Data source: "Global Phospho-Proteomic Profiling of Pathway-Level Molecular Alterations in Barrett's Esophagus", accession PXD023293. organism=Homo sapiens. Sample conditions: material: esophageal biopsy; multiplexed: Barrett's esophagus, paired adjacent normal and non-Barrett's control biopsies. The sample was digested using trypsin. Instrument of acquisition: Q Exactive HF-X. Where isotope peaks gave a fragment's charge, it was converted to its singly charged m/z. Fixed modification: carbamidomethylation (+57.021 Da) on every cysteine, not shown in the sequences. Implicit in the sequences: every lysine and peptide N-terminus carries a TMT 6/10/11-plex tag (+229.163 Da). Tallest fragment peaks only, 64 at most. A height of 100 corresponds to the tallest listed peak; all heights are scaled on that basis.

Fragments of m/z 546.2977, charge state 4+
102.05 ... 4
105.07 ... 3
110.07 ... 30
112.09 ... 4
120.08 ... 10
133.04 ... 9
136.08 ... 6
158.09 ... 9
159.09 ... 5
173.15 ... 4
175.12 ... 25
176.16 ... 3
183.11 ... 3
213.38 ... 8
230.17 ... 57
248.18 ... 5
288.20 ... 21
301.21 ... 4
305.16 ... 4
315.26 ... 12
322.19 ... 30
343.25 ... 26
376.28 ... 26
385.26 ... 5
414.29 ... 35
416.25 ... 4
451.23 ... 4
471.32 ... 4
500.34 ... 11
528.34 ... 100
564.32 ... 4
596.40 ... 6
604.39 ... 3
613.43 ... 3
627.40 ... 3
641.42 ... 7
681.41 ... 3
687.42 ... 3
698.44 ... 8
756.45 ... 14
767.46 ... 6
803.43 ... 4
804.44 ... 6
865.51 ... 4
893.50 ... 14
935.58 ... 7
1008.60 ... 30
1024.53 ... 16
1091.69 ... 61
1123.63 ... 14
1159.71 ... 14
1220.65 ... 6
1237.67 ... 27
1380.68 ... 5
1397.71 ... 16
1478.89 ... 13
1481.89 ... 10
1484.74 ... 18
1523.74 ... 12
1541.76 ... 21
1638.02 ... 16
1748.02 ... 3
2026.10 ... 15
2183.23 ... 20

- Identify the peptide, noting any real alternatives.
  1) IANLGSCNDSKLEFR	0.99

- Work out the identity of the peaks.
  102.05: immonium E, 112.09: immonium R-NH3, 120.08: immonium F, 133.04: immonium C(cam), 158.09: y1-NH3, 175.12: y1, 230.17: whole tag, 305.16: y2-NH3, 315.26: a1, 322.19: y2, 343.25: b1, 414.29: b2, 451.23: y3, 500.34: a3, 528.34: b3, 564.32: y4, 613.43: a4, 641.42: b4, 681.41: b5-NH3, 687.42: internal SKLE, 698.44: b5, 767.46: b6-H2O, 1008.60: y6, 1123.63: y7, 1220.65: y8-NH3, 1237.67: y8, 1380.68: y9-NH3, 1397.71: y9, 1484.74: y10, 1523.74: y11-H2O, 1541.76: y11

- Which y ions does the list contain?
  y1, y2, y3, y4, y6, y7, y8, y9, y10 and y11.

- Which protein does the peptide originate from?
  Protein S100-A14 (S100A14, Q9HCY8), residues 68 to 82.